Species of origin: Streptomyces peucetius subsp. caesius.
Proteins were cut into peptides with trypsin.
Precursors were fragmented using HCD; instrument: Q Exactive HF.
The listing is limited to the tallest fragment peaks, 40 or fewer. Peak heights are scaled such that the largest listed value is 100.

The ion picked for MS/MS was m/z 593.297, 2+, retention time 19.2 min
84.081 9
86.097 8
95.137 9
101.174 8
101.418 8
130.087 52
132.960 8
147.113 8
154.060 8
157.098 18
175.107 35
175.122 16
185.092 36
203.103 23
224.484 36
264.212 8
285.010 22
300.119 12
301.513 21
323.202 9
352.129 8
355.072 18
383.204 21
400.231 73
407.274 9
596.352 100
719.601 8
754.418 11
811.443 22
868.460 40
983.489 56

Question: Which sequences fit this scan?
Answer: TTDGGGTPVPQR
How sure: very strong, 99%

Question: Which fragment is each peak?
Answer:
a2 175.107
y1 175.122
b2-H2O 185.092
b2 203.103
b3-H2O 300.119
y3-NH3 383.204
y3 400.231
y5 596.352
y7 754.418
y8 811.443
y9 868.460
y10 983.489

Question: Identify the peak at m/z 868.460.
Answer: The peak at m/z 868.460 is assigned to y9, which represents the last 9 residues (GGGTPVPQR), charge 1+.

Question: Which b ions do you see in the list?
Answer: b2.